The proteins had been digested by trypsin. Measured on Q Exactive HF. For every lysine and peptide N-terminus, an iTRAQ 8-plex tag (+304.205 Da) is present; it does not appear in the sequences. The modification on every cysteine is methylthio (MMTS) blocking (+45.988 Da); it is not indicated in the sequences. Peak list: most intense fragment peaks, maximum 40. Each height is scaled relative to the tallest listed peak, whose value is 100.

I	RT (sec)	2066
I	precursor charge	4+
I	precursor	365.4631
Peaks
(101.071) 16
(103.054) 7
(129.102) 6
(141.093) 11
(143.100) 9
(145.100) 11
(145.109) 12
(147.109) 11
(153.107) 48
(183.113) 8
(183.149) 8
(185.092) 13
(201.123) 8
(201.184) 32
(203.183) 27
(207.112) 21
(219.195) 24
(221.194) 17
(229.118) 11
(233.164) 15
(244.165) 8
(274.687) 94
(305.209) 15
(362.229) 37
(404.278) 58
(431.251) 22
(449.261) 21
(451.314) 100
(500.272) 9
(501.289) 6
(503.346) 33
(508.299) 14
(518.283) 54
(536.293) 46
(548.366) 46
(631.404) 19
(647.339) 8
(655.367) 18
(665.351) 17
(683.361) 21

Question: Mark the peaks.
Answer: {"y1+": 451.314, "y2+": 548.366, "y2++": 274.687, "b1+": 362.229, "b2+": 449.261, "b3+": 536.293, "b4+": 683.361, "b2-H2O+": 431.251, "b3-H2O+": 518.283, "b4-H2O+": 665.351, "a3+": 508.299, "a4+": 655.367, "int. LD-CO": 201.123, "int. LD": 229.118, "tag ion": 305.209}

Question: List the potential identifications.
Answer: GSSFLDPK (90%)